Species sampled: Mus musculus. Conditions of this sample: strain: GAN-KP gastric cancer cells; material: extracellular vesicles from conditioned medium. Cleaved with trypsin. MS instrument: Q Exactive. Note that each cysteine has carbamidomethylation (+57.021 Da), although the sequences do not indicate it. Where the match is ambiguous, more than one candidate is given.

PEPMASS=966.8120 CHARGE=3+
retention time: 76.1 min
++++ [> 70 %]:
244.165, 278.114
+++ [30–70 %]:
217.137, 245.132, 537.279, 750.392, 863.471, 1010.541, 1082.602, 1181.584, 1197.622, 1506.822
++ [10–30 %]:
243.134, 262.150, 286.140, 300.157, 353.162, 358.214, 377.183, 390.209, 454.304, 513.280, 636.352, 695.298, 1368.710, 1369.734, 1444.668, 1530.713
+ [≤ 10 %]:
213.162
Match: MLIVADGANPWSISSCDAFLNVFQSR (confidence 0.90)
Modifications: only the fixed ones | Calculated monoisotopic mass: 2897.3840 Da | Precursor mass error: +10.4 ppm | Bond coverage: 10 of 25 | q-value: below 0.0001 | Protein: Disco-interacting protein 2 homolog A (Dip2a, Q8BWT5) | Position in protein: 583-608 | Order taken from the database: M1-L2, V4-I13, S14-A18, S25-R26
Assigned peaks: 262.150 y2, 390.209 y3, 537.279 y4, 636.352 y5, 750.392 y6, 863.471 y7, 1010.541 y8, 1530.713 y13, 245.132 b2, 358.214 b3, 1368.710 b13, 217.137 a2, 213.162 internal-IV, 286.140 internal-VAD